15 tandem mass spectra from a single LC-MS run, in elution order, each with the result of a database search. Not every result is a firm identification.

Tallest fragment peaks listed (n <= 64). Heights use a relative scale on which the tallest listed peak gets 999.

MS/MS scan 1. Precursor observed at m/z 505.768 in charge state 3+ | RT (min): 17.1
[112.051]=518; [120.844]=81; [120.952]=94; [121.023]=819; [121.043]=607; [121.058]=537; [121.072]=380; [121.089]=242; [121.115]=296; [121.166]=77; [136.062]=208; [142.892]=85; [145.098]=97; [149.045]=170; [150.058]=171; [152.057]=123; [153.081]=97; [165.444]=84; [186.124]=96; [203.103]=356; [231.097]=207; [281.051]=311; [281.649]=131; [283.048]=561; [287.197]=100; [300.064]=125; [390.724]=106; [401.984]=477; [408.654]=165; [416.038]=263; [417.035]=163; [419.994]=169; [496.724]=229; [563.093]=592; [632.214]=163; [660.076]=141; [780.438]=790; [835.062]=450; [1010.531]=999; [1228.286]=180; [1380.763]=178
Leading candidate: unassigned
Neutral mass: 1514.282 Da

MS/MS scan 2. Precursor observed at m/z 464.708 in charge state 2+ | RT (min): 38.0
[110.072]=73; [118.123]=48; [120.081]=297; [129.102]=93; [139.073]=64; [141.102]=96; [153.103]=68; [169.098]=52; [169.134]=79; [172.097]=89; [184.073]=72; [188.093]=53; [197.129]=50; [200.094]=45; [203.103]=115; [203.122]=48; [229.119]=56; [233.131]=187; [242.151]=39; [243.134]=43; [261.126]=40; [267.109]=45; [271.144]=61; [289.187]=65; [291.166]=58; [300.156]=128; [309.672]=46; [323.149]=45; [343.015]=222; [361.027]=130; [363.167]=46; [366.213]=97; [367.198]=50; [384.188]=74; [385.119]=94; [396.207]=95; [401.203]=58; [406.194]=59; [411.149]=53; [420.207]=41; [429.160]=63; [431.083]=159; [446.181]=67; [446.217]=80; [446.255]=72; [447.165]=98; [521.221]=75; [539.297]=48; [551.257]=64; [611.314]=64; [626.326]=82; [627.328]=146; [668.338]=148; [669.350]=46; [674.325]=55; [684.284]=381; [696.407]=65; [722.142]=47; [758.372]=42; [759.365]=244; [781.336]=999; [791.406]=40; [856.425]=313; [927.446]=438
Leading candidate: no reliable match
Neutral mass: 927.401 Da

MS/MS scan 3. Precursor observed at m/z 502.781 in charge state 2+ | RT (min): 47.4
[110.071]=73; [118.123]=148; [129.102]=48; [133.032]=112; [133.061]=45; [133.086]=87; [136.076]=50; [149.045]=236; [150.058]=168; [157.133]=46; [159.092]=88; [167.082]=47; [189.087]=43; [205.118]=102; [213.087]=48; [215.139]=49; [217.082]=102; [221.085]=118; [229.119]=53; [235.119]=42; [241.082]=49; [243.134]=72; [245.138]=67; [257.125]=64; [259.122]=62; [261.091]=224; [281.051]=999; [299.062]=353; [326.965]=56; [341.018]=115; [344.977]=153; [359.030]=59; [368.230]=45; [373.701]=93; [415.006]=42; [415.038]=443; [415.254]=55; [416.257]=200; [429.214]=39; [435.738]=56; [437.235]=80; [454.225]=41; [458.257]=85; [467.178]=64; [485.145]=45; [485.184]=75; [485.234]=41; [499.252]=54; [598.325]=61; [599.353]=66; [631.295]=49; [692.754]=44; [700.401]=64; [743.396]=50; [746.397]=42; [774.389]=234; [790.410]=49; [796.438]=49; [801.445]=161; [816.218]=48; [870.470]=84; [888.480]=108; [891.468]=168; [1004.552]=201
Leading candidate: unassigned
Neutral mass: 1003.547 Da

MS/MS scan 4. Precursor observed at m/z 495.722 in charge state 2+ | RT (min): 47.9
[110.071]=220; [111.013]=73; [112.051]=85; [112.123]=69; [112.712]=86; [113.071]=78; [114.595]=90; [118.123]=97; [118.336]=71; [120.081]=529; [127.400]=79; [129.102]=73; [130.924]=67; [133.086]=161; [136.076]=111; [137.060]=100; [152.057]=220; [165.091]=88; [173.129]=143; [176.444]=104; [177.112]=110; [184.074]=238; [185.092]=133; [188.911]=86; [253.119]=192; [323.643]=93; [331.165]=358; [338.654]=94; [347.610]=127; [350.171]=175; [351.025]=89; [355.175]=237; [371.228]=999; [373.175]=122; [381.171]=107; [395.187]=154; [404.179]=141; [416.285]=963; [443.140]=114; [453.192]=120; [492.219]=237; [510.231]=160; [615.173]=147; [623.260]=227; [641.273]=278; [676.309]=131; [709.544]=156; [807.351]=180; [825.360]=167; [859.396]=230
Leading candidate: MPSHSTPSF (90%)
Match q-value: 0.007; From protein: Mucin-3A (MUC3A, Q02505); Neutral mass: 989.429 Da
Marked peaks:
[110.071]=220 = imm H; [111.013]=73 = ?; [112.051]=85 = ?; [112.123]=69 = ?; [112.712]=86 = ?; [113.071]=78 = ?; [114.595]=90 = ?; [118.123]=97 = ?; [118.336]=71 = ?; [120.081]=529 = imm F; [127.400]=79 = ?; [129.102]=73 = ?; [130.924]=67 = ?; [133.086]=161 = ?; [136.076]=111 = ?; [137.060]=100 = ?; [152.057]=220 = ?; [165.091]=88 = ?; [173.129]=143 = ?; [176.444]=104 = ?; [177.112]=110 = ?; [184.074]=238 = ?; [185.092]=133 = ?; [188.911]=86 = ?; [253.119]=192 = y2; [323.643]=93 = ?; [331.165]=358 = ?; [338.654]=94 = ?; [347.610]=127 = ?; [350.171]=175 = y3; [351.025]=89 = ?; [355.175]=237 = ?; [371.228]=999 = ?; [373.175]=122 = int STPS; [381.171]=107 = ?; [395.187]=154 = ?; [404.179]=141 = b8-H2O^2+; [416.285]=963 = ?; [443.140]=114 = ?; [453.192]=120 = b4; [492.219]=237 = ?; [510.231]=160 = int PSHST; [615.173]=147 = ?; [623.260]=227 = b6-H2O; [641.273]=278 = b6; [676.309]=131 = ?; [709.544]=156 = ?; [807.351]=180 = b8-H2O; [825.360]=167 = b8; [859.396]=230 = y8

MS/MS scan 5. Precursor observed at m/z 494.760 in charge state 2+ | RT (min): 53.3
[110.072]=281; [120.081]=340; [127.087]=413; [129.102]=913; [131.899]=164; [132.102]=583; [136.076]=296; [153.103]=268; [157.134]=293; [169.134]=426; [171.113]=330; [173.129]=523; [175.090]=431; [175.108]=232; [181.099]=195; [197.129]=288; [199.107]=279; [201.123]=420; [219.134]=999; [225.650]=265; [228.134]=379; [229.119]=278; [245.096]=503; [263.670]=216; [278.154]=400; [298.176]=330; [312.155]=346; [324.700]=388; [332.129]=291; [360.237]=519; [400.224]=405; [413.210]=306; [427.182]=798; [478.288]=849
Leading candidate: none found
Neutral mass: 987.505 Da

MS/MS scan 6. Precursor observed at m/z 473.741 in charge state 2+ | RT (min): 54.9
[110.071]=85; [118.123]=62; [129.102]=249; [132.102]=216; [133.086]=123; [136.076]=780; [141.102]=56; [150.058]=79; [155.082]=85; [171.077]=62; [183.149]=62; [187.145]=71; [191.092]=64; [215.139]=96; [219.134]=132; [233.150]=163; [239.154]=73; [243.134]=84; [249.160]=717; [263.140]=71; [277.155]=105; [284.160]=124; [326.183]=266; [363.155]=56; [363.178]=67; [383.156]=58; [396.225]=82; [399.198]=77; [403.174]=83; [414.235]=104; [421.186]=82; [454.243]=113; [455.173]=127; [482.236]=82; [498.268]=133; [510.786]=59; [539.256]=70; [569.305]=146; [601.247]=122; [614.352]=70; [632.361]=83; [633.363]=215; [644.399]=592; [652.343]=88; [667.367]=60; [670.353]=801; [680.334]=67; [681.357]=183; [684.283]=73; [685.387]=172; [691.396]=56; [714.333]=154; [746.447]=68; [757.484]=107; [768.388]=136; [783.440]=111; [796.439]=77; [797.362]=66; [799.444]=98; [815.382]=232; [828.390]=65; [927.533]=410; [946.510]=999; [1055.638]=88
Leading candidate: GPTVTEETI (45%); ELQDDLTL (25%)
Another sequence also explains some of the peaks.
Neutral mass: 945.467 Da
Marked peaks for the first candidate:
[110.071]=85 = ?; [118.123]=62 = ?; [129.102]=249 = ?; [132.102]=216 = y1; [133.086]=123 = ?; [136.076]=780 = ?; [141.102]=56 = ?; [150.058]=79 = ?; [155.082]=85 = b2; [171.077]=62 = ?; [183.149]=62 = ?; [187.145]=71 = ?; [191.092]=64 = ?; [215.139]=96 = y2-H2O; [219.134]=132 = ?; [233.150]=163 = y2; [239.154]=73 = ?; [243.134]=84 = ?; [249.160]=717 = ?; [263.140]=71 = ?; [277.155]=105 = ?; [284.160]=124 = ?; [326.183]=266 = ?; [363.155]=56 = ?; [363.178]=67 = ?; [383.156]=58 = ?; [396.225]=82 = ?; [399.198]=77 = ?; [403.174]=83 = ?; [414.235]=104 = ?; [421.186]=82 = ?; [454.243]=113 = ?; [455.173]=127 = ?; [482.236]=82 = ?; [498.268]=133 = ?; [510.786]=59 = ?; [539.256]=70 = ?; [569.305]=146 = ?; [601.247]=122 = ?; [614.352]=70 = ?; [632.361]=83 = ?; [633.363]=215 = ?; [644.399]=592 = ?; [652.343]=88 = ?; [667.367]=60 = ?; [670.353]=801 = ?; [680.334]=67 = ?; [681.357]=183 = ?; [684.283]=73 = ?; [685.387]=172 = ?; [691.396]=56 = ?; [714.333]=154 = b7; [746.447]=68 = ?; [757.484]=107 = ?; [768.388]=136 = ?; [783.440]=111 = ?; [796.439]=77 = ?; [797.362]=66 = b8-H2O; [799.444]=98 = ?; [815.382]=232 = b8; [828.390]=65 = ?; [927.533]=410 = ?; [946.510]=999 = ?; [1055.638]=88 = ?

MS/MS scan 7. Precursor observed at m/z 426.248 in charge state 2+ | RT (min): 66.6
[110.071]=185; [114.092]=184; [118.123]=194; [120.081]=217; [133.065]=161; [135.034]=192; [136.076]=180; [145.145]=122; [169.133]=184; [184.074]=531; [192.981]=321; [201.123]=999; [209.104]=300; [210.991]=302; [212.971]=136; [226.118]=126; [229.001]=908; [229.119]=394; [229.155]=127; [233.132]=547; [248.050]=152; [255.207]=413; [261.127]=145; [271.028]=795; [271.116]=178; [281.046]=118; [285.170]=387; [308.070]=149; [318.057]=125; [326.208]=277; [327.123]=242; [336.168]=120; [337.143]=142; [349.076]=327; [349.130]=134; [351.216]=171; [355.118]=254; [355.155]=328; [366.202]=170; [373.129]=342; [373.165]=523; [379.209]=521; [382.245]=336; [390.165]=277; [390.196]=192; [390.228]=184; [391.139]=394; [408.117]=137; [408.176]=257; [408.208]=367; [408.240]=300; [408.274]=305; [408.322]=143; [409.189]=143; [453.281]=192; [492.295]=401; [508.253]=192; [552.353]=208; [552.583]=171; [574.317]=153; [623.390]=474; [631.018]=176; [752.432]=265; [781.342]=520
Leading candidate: no peptide assigned
Neutral mass: 850.481 Da

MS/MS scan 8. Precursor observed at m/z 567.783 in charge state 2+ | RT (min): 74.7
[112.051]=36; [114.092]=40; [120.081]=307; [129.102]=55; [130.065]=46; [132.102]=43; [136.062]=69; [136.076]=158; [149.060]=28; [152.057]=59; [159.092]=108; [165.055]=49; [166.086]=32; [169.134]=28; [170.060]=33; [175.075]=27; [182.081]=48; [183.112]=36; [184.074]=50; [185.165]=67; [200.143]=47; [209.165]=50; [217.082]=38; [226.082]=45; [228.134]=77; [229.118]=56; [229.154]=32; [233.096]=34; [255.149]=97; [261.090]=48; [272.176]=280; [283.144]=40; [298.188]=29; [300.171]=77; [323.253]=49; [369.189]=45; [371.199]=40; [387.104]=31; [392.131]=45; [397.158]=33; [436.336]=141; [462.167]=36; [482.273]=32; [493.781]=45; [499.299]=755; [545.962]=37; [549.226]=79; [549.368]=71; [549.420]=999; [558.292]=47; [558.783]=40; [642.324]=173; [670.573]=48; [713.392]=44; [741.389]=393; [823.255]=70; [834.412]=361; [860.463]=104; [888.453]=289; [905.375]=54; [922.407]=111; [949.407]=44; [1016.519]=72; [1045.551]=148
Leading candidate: not identified
Neutral mass: 1133.551 Da

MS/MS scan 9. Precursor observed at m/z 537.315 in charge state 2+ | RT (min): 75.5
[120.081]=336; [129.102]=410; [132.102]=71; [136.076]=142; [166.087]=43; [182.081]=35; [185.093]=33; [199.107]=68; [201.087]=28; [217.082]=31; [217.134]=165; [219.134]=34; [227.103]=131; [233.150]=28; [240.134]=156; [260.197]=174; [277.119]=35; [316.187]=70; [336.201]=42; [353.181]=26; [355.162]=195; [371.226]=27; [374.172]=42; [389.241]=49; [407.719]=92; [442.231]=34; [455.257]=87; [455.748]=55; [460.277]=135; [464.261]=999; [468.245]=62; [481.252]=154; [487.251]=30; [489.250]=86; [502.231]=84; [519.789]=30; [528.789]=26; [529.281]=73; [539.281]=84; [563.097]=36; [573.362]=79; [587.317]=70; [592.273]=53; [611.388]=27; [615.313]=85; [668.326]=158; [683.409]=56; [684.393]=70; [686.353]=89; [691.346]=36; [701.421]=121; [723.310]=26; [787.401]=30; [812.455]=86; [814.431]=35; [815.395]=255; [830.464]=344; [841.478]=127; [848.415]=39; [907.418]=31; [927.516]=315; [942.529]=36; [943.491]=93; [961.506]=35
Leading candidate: unknown
Neutral mass: 1072.615 Da
Several fragments fit a peptide of similar m/z: FPEQIAEKL, charge 2, m/z 537.80; its peaks: y1 132.102, y2 260.197, b3 374.172, y3 389.241, y4 460.277, b4 502.231, y5 573.362, b5 615.313, b6 686.353, y6 701.421, b7 815.395, y7 830.464, y8 927.516, b8 943.491

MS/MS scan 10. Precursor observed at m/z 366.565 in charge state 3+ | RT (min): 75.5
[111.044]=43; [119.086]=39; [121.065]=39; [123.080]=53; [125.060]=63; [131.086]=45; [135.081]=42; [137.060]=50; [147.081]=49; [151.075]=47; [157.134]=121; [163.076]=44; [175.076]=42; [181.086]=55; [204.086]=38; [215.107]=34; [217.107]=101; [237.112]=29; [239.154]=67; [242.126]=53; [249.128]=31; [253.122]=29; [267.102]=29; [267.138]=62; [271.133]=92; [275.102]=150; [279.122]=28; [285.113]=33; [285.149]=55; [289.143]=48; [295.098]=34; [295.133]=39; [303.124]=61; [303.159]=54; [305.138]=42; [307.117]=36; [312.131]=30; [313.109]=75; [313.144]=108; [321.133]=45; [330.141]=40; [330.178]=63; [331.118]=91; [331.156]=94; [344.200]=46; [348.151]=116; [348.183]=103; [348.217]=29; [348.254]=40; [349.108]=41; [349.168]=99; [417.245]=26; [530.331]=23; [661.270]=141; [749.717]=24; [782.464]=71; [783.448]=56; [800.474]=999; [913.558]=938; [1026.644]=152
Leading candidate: ALLNRLERI (90%)
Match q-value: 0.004; From protein: Aftiphilin (AFTPH, Q6ULP2); Neutral mass: 1096.673 Da
Marked peaks:
[111.044]=43 = ?; [119.086]=39 = ?; [121.065]=39 = ?; [123.080]=53 = ?; [125.060]=63 = ?; [131.086]=45 = ?; [135.081]=42 = ?; [137.060]=50 = ?; [147.081]=49 = ?; [151.075]=47 = ?; [157.134]=121 = a2; [163.076]=44 = ?; [175.076]=42 = ?; [181.086]=55 = ?; [204.086]=38 = ?; [215.107]=34 = ?; [217.107]=101 = ?; [237.112]=29 = ?; [239.154]=67 = ?; [242.126]=53 = ?; [249.128]=31 = ?; [253.122]=29 = ?; [267.102]=29 = ?; [267.138]=62 = ?; [271.133]=92 = ?; [275.102]=150 = ?; [279.122]=28 = ?; [285.113]=33 = ?; [285.149]=55 = ?; [289.143]=48 = ?; [295.098]=34 = ?; [295.133]=39 = ?; [303.124]=61 = ?; [303.159]=54 = ?; [305.138]=42 = ?; [307.117]=36 = ?; [312.131]=30 = ?; [313.109]=75 = ?; [313.144]=108 = ?; [321.133]=45 = ?; [330.141]=40 = ?; [330.178]=63 = ?; [331.118]=91 = ?; [331.156]=94 = ?; [344.200]=46 = ?; [348.151]=116 = ?; [348.183]=103 = ?; [348.217]=29 = ?; [348.254]=40 = ?; [349.108]=41 = ?; [349.168]=99 = ?; [417.245]=26 = y3; [530.331]=23 = y4; [661.270]=141 = ?; [749.717]=24 = ?; [782.464]=71 = y6-H2O; [783.448]=56 = y6-NH3; [800.474]=999 = y6; [913.558]=938 = y7; [1026.644]=152 = y8

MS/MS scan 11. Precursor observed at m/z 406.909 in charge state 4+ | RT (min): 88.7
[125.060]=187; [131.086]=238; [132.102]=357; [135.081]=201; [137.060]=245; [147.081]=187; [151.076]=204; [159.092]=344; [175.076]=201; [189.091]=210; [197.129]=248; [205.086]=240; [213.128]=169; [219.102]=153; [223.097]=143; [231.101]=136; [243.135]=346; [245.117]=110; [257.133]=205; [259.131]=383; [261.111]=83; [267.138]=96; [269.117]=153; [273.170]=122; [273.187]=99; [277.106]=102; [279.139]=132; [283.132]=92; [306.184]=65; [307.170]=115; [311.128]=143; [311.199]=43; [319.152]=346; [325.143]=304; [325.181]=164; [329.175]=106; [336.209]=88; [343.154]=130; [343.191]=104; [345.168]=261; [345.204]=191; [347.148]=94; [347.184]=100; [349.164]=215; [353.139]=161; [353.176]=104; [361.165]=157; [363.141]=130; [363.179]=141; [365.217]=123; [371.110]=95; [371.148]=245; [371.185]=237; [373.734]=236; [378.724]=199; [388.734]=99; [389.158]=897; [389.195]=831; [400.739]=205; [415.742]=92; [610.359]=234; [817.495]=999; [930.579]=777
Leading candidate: unknown
Neutral mass: 1623.607 Da

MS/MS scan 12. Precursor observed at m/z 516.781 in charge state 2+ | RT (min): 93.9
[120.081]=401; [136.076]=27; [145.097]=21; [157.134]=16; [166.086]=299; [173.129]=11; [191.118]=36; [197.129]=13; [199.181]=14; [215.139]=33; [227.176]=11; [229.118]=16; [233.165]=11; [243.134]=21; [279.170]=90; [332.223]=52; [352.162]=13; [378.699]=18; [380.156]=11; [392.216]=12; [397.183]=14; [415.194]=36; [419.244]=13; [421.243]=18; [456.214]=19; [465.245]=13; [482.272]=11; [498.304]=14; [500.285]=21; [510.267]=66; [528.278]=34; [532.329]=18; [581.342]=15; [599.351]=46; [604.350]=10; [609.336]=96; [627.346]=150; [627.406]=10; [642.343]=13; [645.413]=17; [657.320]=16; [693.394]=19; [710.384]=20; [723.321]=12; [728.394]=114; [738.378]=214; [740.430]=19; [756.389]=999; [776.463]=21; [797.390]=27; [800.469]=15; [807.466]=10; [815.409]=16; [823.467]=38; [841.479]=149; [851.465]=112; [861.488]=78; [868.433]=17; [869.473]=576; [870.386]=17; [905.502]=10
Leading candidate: unidentified
Neutral mass: 1031.547 Da

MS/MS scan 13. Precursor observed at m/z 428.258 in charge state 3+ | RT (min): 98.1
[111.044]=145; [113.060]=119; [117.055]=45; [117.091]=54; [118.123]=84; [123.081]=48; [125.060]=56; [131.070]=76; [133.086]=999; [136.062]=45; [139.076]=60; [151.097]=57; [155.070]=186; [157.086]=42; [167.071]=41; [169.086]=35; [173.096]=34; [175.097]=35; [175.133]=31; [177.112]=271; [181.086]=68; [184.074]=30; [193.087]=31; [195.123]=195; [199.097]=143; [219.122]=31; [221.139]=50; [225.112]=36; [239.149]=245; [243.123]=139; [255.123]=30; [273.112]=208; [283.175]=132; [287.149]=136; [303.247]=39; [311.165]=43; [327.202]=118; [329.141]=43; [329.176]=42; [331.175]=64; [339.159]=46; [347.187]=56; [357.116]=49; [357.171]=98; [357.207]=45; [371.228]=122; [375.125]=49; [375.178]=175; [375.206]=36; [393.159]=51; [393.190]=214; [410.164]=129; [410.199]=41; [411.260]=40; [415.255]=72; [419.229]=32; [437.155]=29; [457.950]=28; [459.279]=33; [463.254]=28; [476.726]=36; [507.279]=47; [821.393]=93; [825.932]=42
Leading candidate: no reliable match
Neutral mass: 1281.752 Da

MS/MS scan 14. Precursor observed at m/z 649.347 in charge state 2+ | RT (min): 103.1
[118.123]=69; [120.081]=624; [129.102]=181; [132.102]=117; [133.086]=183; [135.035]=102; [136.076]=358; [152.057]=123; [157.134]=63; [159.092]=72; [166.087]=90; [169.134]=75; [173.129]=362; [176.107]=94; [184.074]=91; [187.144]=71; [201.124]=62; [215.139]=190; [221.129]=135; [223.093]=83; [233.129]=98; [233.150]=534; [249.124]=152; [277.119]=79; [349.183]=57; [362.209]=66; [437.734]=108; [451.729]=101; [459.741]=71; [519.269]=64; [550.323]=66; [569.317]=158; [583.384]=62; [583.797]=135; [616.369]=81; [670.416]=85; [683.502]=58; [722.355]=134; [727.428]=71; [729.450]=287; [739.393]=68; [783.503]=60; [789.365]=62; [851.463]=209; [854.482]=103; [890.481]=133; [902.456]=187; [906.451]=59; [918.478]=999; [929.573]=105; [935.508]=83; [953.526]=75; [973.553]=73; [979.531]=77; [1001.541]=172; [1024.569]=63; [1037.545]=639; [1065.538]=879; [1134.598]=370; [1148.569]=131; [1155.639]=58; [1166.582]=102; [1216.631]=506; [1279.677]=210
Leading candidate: KIFEM[Oxidation]GPVFTL (85%)
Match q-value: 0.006; From protein: Cytochrome c oxidase subunit 2 (MT-CO2, P00403); Neutral mass: 1296.679 Da
Marked peaks:
[118.123]=69 = ?; [120.081]=624 = imm F; [129.102]=181 = ?; [132.102]=117 = y1; [133.086]=183 = ?; [135.035]=102 = ?; [136.076]=358 = ?; [152.057]=123 = ?; [157.134]=63 = ?; [159.092]=72 = ?; [166.087]=90 = ?; [169.134]=75 = ?; [173.129]=362 = ?; [176.107]=94 = ?; [184.074]=91 = ?; [187.144]=71 = ?; [201.124]=62 = ?; [215.139]=190 = y2-H2O; [221.129]=135 = ?; [223.093]=83 = ?; [233.129]=98 = ?; [233.150]=534 = y2; [249.124]=152 = ?; [277.119]=79 = ?; [349.183]=57 = ?; [362.209]=66 = y3-H2O; [437.734]=108 = ?; [451.729]=101 = ?; [459.741]=71 = b8^2+; [519.269]=64 = ?; [550.323]=66 = ?; [569.317]=158 = ?; [583.384]=62 = ?; [583.797]=135 = b10^2+; [616.369]=81 = ?; [670.416]=85 = ?; [683.502]=58 = ?; [722.355]=134 = b6; [727.428]=71 = ?; [729.450]=287 = ?; [739.393]=68 = ?; [783.503]=60 = ?; [789.365]=62 = ?; [851.463]=209 = ?; [854.482]=103 = b8-CH4SO; [890.481]=133 = a8; [902.456]=187 = ?; [906.451]=59 = ?; [918.478]=999 = b8; [929.573]=105 = ?; [935.508]=83 = ?; [953.526]=75 = ?; [973.553]=73 = ?; [979.531]=77 = ?; [1001.541]=172 = b9-CH4SO; [1024.569]=63 = ?; [1037.545]=639 = a9; [1065.538]=879 = b9; [1134.598]=370 = ?; [1148.569]=131 = b10-H2O; [1155.639]=58 = ?; [1166.582]=102 = b10; [1216.631]=506 = ?; [1279.677]=210 = ?

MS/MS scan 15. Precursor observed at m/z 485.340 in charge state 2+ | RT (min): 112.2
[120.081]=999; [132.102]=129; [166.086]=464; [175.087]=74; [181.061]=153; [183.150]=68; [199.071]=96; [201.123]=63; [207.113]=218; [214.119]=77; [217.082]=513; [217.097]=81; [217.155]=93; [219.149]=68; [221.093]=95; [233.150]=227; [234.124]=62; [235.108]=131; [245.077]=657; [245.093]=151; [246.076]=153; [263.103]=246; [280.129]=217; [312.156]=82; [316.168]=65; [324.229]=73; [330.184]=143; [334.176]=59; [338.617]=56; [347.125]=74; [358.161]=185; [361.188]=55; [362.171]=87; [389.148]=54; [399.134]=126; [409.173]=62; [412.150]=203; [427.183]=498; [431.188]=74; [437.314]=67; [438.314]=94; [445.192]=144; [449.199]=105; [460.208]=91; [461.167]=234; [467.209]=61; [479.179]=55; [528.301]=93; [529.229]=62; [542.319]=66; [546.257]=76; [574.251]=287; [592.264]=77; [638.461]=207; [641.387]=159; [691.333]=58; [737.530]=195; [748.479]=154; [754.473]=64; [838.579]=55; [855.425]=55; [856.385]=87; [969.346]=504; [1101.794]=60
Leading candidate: LKIVALVTI (20%); VIIKALVTI (10%); KLAVLLVTL (10%); VKILIAVTL (5%)
Another sequence also explains some of the peaks.
Neutral mass: 968.665 Da
Marked peaks for the first candidate:
[120.081]=999 = ?; [132.102]=129 = y1; [166.086]=464 = ?; [175.087]=74 = ?; [181.061]=153 = ?; [183.150]=68 = ?; [199.071]=96 = ?; [201.123]=63 = ?; [207.113]=218 = ?; [214.119]=77 = ?; [217.082]=513 = ?; [217.097]=81 = ?; [217.155]=93 = ?; [219.149]=68 = ?; [221.093]=95 = ?; [233.150]=227 = y2; [234.124]=62 = ?; [235.108]=131 = ?; [245.077]=657 = ?; [245.093]=151 = ?; [246.076]=153 = ?; [263.103]=246 = ?; [280.129]=217 = ?; [312.156]=82 = ?; [316.168]=65 = ?; [324.229]=73 = ?; [330.184]=143 = ?; [334.176]=59 = ?; [338.617]=56 = ?; [347.125]=74 = ?; [358.161]=185 = ?; [361.188]=55 = ?; [362.171]=87 = ?; [389.148]=54 = ?; [399.134]=126 = ?; [409.173]=62 = ?; [412.150]=203 = ?; [427.183]=498 = ?; [431.188]=74 = ?; [437.314]=67 = b4-NH3; [438.314]=94 = ?; [445.192]=144 = ?; [449.199]=105 = ?; [460.208]=91 = ?; [461.167]=234 = ?; [467.209]=61 = ?; [479.179]=55 = ?; [528.301]=93 = ?; [529.229]=62 = ?; [542.319]=66 = ?; [546.257]=76 = ?; [574.251]=287 = ?; [592.264]=77 = ?; [638.461]=207 = b6; [641.387]=159 = ?; [691.333]=58 = ?; [737.530]=195 = b7; [748.479]=154 = ?; [754.473]=64 = ?; [838.579]=55 = b8; [855.425]=55 = ?; [856.385]=87 = ?; [969.346]=504 = ?; [1101.794]=60 = ?

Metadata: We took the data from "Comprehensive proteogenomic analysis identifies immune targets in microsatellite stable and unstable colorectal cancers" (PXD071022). Sample source (organism): Homo sapiens. Sample details: material: primary tumor tissue (rectum); clinical group: rectum adenocarcinoma; extract: HLA class I peptides (W6/32 immunoprecipitation). A protease was not used on the sample before the peptides were measured. Instrument of acquisition: Orbitrap Ascend.